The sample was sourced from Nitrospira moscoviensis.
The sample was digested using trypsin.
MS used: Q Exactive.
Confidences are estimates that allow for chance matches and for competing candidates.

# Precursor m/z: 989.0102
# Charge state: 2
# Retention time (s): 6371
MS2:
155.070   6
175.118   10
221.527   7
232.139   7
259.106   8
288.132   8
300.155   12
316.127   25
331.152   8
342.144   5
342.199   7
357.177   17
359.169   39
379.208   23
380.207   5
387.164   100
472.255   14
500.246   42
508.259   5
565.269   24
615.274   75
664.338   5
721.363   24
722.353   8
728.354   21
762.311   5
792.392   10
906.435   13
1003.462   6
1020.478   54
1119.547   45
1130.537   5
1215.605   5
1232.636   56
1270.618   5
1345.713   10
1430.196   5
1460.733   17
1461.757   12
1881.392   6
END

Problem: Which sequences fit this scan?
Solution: {"QFGALDILVNNAGVGEFGR": "near certain, 99%"}

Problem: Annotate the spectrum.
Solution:
ion	m/z
y1	175.118
y2	232.139
b2-NH3	259.106
int ALD	300.155
b3-NH3	316.127
int LDI	342.199
int GALD	357.177
y3	379.208
b4-NH3	387.164
b5-NH3	500.246
y5	565.269
b6-NH3	615.274
y6	664.338
y7	721.363
y14-NH3^2	722.353
b7-NH3	728.354
y8	792.392
y9	906.435
y10-NH3	1003.462
y10	1020.478
y11	1119.547
y12-NH3	1215.605
y12	1232.636
y13	1345.713
y14	1460.733

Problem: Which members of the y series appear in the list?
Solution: y1, y2, y3, y5, y6, y7, y8, y9, y10, y11, y12, y13 and y14.

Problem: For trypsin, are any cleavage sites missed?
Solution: No missed cleavages.

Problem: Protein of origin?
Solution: 3-oxoacyl-[acyl-carrier-protein] reductase FabG (fabG, A0A0K2G7G5), residues 80 to 98.